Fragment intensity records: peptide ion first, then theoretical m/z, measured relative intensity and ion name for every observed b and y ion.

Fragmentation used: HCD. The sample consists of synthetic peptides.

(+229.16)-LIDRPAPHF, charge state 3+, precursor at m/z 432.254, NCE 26
m/z: 448.282 y: 100 label: b(6)++
m/z: 496.808 y: 84 label: b(7)++
m/z: 565.338 y: 76 label: b(8)++
m/z: 166.086 y: 17 label: y(1)
m/z: 364.237 y: 17 label: b(4)++
m/z: 571.365 y: 13 label: b(3)
m/z: 362.698 y: 7 label: y(6)++
m/z: 568.288 y: 6 label: y(5)
m/z: 303.145 y: 5 label: y(2)
m/z: 400.198 y: 5 label: y(3)
m/z: 343.254 y: 3 label: b(1)
m/z: 456.338 y: 3 label: b(2)
m/z: 284.648 y: 2 label: y(5)++
m/z: 412.763 y: 2 label: b(5)++

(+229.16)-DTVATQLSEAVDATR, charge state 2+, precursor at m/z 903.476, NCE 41
m/z: 347.204 y: 100 label: y(3)
m/z: 345.197 y: 55 label: b(1)
m/z: 175.119 y: 52 label: y(1)
m/z: 446.245 y: 52 label: b(2)
m/z: 545.313 y: 41 label: b(3)
m/z: 616.350 y: 40 label: b(4)
m/z: 845.457 y: 31 label: b(6)
m/z: 717.398 y: 21 label: b(5)
m/z: 632.336 y: 19 label: y(6)
m/z: 1261.638 y: 14 label: y(12)
m/z: 1461.754 y: 12 label: y(14)
m/z: 462.231 y: 10 label: y(4)
m/z: 848.411 y: 10 label: y(8)
m/z: 1190.601 y: 10 label: y(11)
m/z: 958.541 y: 9 label: b(7)
m/z: 961.495 y: 7 label: y(9)
m/z: 276.167 y: 6 label: y(2)
m/z: 1089.553 y: 6 label: y(10)
m/z: 761.379 y: 5 label: y(7)
m/z: 1045.573 y: 5 label: b(8)
m/z: 1174.615 y: 5 label: b(9)
m/z: 1360.707 y: 5 label: y(13)
m/z: 561.299 y: 4 label: y(5)
m/z: 1245.652 y: 2 label: b(10)

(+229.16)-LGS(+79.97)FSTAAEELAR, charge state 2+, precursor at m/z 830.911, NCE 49
m/z: 175.119 y: 100 label: y(1)
m/z: 343.254 y: 42 label: b(1)
m/z: 400.276 y: 28 label: b(2)
m/z: 359.240 y: 25 label: y(3)
m/z: 488.283 y: 21 label: y(4)
m/z: 246.156 y: 16 label: y(2)
m/z: 759.400 y: 8 label: y(7)
m/z: 688.362 y: 5 label: y(6)
m/z: 860.447 y: 3 label: y(8)

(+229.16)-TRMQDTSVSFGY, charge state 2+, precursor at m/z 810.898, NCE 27
m/z: 618.316 y: 100 label: b(9)++
m/z: 720.361 y: 100 label: b(11)++
m/z: 691.850 y: 73 label: b(10)++
m/z: 574.800 y: 41 label: b(8)++
m/z: 1148.593 y: 40 label: b(8)
m/z: 1235.625 y: 39 label: b(9)
m/z: 861.445 y: 30 label: b(5)
m/z: 239.103 y: 24 label: y(2)
m/z: 525.266 y: 19 label: b(7)++
m/z: 1049.525 y: 17 label: b(7)
m/z: 182.081 y: 14 label: y(1)
m/z: 386.171 y: 11 label: y(3)
m/z: 1382.694 y: 10 label: b(10)
m/z: 481.750 y: 8 label: b(6)++
m/z: 473.203 y: 7 label: y(4)
m/z: 1439.715 y: 7 label: b(11)
m/z: 962.493 y: 5 label: b(6)
m/z: 760.351 y: 4 label: y(7)
m/z: 1290.578 y: 4 label: y(11)
m/z: 487.319 y: 3 label: b(2)
m/z: 746.418 y: 3 label: b(4)

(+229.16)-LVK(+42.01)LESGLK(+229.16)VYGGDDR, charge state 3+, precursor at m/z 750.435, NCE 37
m/z: 290.146 y: 100 label: y(2)
m/z: 175.119 y: 52 label: y(1)
m/z: 980.580 y: 48 label: b(14)++
m/z: 343.254 y: 32 label: b(1)
m/z: 734.979 y: 25 label: b(9)++
m/z: 612.428 y: 24 label: b(3)
m/z: 954.025 y: 23 label: y(15)++
m/z: 1038.093 y: 19 label: b(15)++
m/z: 784.513 y: 18 label: b(10)++
m/z: 904.491 y: 18 label: y(14)++
m/z: 442.323 y: 16 label: b(2)
m/z: 698.375 y: 15 label: y(11)++
m/z: 854.555 y: 15 label: b(5)
m/z: 725.512 y: 11 label: b(4)
m/z: 682.279 y: 10 label: y(6)
m/z: 819.438 y: 10 label: y(13)++
m/z: 519.216 y: 8 label: y(5)
m/z: 866.045 y: 8 label: b(11)++
m/z: 654.859 y: 6 label: y(10)++
m/z: 941.587 y: 6 label: b(6)
m/z: 781.348 y: 5 label: y(7)
m/z: 762.896 y: 4 label: y(12)++
m/z: 306.718 y: 3 label: b(3)++

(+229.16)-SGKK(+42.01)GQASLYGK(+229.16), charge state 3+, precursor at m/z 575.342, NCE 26
m/z: 596.361 y: 100 label: y(3)
m/z: 433.297 y: 66 label: y(2)
m/z: 564.832 y: 35 label: b(9)++
m/z: 796.477 y: 30 label: y(5)
m/z: 464.774 y: 27 label: b(7)++
m/z: 709.445 y: 24 label: y(4)
m/z: 508.290 y: 23 label: b(8)++
m/z: 429.256 y: 20 label: b(6)++
m/z: 376.276 y: 13 label: y(1)
m/z: 867.514 y: 13 label: y(6)
m/z: 646.364 y: 12 label: b(10)++
m/z: 672.424 y: 7 label: b(4)
m/z: 336.716 y: 5 label: b(4)++
m/z: 502.319 y: 5 label: b(3)
m/z: 365.226 y: 4 label: b(5)++
m/z: 729.446 y: 4 label: b(5)
m/z: 857.504 y: 4 label: b(6)
m/z: 298.684 y: 3 label: y(3)++
m/z: 928.541 y: 2 label: b(7)
m/z: 1015.573 y: 1 label: b(8)